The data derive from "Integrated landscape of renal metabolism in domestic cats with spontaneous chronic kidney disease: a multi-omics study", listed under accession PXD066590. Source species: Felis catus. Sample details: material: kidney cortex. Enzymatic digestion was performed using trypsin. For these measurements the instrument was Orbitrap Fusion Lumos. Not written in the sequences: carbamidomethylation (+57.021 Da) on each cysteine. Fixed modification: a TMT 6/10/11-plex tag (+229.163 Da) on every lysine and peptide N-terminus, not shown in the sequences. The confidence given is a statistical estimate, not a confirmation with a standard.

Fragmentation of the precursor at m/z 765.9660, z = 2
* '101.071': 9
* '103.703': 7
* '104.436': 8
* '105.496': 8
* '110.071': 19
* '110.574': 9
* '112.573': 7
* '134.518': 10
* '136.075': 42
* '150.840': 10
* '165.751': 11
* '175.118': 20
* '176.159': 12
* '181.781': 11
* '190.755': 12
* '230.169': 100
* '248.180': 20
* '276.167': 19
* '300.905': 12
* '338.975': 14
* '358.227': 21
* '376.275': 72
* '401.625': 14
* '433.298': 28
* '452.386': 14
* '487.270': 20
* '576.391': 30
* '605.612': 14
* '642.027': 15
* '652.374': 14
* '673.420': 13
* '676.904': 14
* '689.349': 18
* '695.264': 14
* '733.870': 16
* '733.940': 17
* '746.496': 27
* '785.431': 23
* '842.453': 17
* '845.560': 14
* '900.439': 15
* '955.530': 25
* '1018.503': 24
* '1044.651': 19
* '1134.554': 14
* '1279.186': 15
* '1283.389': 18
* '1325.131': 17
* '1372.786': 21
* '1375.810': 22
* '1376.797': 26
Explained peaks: 376.28 = y1, 576.39 = y3, 746.50 = y5, 1044.65 = y9, 358.23 = b1, 487.27 = b2, 785.43 = b6, 842.45 = b7, 955.53 = b8, 101.07 = imm. Q, 230.17 = intact tag
First choice: QEAGGLGISIK (0.99)
Mods: only the fixed ones; Chemical formula: C62[13C]8H121N15[15N]2O20; Calculated mass: 1529.9183 Da; Error: -0.5 ppm; Explained intensity: 37%; Backbone bonds with an ion: 6 of 10; Observed mass: 1529.917 Da; Order not shown by the fragments: A3-L6, S9-I10